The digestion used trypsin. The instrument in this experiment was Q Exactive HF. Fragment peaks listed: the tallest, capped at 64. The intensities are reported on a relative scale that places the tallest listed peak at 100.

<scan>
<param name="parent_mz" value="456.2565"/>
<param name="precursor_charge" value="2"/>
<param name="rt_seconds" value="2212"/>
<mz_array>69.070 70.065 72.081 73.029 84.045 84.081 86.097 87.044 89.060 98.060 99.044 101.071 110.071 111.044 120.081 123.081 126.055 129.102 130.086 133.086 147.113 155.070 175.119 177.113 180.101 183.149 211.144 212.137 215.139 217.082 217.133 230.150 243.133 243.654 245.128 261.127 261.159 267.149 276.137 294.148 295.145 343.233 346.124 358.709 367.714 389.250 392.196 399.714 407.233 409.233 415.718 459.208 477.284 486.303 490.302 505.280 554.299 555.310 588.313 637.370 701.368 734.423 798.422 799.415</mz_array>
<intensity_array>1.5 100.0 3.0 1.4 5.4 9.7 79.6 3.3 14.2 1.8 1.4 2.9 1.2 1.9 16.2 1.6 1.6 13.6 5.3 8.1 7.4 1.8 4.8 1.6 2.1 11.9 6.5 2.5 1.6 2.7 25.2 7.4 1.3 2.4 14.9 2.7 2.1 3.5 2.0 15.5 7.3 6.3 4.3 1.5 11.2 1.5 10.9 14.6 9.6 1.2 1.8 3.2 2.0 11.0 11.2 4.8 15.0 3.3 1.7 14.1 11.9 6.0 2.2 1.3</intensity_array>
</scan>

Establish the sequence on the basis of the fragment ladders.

The precursor at m/z 456.2565, charge 2+, has a neutral mass of 910.498 Da.

Beginning at water plus a proton (19.018), read the y ions from the C-terminus:
y1 147.113: +128.095 = K
y2 294.148: +147.035 = M(+15.99)
y3 407.233: +113.085 = L/I
y4 554.299: +147.066 = F
y5 701.368: +147.069 = F
y6 798.422: +97.054 = P
From the last y ion up to MH+: 113.08 = L/I

Here is the b series, read from the N-terminus and starting from a proton (1.007):
b2 211.144: +210.137 = maybe L/I + P; order not shown
b4 505.280: +294.136 = a mass that would fit F + F
Remainder from the last b ion to MH+ minus water: 388.22 = residues left unassigned

Calculated mass 910.499 Da; matched peptide LPFFLM(+15.99)K. The masses do not tell L from I, so that choice is not read from the ladders.

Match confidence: secure
Explained peaks:
70.065,imm P
84.081,imm K-NH3
86.097,imm L/I
120.081,imm F
129.102,y1-H2O
130.086,y1-NH3
147.113,y1
183.149,a2
211.144,b2
217.133,int(PF-CO)
230.150,y2-CH4SO
245.128,int(PF)
261.127,int(LM(+15.99))
261.159,int(FL)
267.149,int(FF-CO)
276.137,y2-H2O
294.148,y2
295.145,int(FF)
343.233,y3-CH4SO
367.714,y6-CH4SO++
392.196,int(PFF)
399.714,y6++
407.233,y3
477.284,a4
490.302,y4-CH4SO
505.280,b4
554.299,y4
637.370,y5-CH4SO
701.368,y5
734.423,y6-CH4SO
798.422,y6